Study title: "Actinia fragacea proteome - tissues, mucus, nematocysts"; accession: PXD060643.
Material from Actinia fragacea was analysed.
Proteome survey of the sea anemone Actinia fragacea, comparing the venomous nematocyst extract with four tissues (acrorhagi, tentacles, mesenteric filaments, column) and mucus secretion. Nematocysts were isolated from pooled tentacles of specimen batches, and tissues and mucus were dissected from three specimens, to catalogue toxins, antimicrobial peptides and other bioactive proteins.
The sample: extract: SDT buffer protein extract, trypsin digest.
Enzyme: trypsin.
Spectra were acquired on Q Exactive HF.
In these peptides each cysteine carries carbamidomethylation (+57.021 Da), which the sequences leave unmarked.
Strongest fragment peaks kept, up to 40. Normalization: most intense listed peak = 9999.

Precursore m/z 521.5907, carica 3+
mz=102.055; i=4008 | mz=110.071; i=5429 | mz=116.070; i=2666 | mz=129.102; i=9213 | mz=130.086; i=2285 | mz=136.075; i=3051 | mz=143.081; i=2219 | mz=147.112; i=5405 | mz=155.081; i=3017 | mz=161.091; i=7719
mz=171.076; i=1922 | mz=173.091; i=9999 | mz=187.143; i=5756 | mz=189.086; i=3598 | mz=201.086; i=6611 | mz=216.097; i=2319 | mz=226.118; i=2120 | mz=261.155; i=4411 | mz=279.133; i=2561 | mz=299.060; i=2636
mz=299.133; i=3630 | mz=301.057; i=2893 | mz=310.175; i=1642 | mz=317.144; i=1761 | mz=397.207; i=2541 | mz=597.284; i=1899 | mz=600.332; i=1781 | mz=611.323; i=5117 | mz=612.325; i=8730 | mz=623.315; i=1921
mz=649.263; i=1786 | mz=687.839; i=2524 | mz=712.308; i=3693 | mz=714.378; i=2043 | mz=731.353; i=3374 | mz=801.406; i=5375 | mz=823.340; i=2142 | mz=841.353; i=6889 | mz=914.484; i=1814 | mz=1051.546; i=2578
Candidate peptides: no peptide assigned
Neutral mass: 1561.750 Da